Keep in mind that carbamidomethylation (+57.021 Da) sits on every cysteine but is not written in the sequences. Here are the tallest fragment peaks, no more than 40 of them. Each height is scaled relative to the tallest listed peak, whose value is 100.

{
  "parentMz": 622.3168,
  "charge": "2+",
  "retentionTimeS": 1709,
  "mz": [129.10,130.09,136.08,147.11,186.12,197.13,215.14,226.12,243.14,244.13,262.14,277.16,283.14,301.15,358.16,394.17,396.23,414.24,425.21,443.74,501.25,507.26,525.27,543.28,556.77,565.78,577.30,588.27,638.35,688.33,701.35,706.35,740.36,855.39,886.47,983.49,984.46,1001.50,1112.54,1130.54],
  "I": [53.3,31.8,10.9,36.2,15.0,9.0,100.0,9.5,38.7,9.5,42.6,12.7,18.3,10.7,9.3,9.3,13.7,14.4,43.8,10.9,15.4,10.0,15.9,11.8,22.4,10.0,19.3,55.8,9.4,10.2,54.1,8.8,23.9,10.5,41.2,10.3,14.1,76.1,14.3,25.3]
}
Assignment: IEDGKLYYDK
Probability correct: 0.99
Competing matches: none
Chemical formula: C57H86N12O19
Theoretical neutral mass: 1242.6132 Da
Precursor error: +4.7 ppm
Share of listed intensity explained: 84%
Backbone bonds with an ion: 8 of 9
From protein: Sin3 histone deacetylase corepressor complex component SDS3 (SUDS3, Q9H7L9)
Residues: 257-266
Order not fixed by the main ion series: G4-K5
Explained peaks: y1-H2O 129.10, y1-NH3 130.09, immonium Y 136.08, y1 147.11, int GK 186.12, a2 215.14, b2 243.14, y2-H2O 244.13, y2 262.14, int LY 277.16, int DGK 301.15, b3 358.16, int DGKL 414.24, y3 425.21, y7++ 443.74, y8++ 501.25, b5-H2O 525.27, b5 543.28, y9-H2O++ 556.77, y9++ 565.78, y4 588.27, b6-H2O 638.35, y5 701.35, y7 886.47, y8-H2O 983.49, y8 1001.50, y9-H2O 1112.54, y9 1130.54

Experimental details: The sample comes from Homo sapiens. The digest was prepared with trypsin. Spectra were acquired by HCD fragmentation.